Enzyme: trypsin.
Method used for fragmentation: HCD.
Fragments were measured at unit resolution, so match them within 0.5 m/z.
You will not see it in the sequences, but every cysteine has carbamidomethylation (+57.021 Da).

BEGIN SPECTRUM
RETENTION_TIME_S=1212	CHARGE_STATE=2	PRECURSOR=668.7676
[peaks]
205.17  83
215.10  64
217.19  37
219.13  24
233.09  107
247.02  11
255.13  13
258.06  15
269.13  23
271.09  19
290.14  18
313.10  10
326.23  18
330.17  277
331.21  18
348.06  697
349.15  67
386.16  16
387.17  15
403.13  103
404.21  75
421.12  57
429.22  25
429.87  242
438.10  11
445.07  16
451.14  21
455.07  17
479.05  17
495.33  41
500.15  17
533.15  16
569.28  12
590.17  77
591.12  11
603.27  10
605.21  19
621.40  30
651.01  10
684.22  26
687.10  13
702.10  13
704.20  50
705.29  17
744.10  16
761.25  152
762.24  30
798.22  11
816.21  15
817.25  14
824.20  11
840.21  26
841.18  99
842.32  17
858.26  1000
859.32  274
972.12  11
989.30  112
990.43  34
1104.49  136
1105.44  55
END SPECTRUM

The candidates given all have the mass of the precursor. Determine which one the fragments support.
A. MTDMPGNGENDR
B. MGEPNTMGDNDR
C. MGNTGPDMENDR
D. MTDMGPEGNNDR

A = MTDMPGNGENDR.

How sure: 0.99
Assigned peaks: 590.17: y(5), 704.20: y(6), 761.25: y(7), 858.26: y(8), 429.87: y(8)++, 989.30: y(9), 495.33: y(9)++, 1104.49: y(10), 233.09: b(2), 348.06: b(3), 840.21: y(8)-H2O, 841.18: y(8)-NH3, 215.10: b(2)-H2O, 330.17: b(3)-H2O, 205.17: a(2), 451.14: a(4), 591.12: y(5) isotope, 705.29: y(6) isotope, 762.24: y(7) isotope, 842.32: y(8)-NH3 isotope, 859.32: y(8) isotope, 990.43: y(9) isotope, 1105.44: y(10) isotope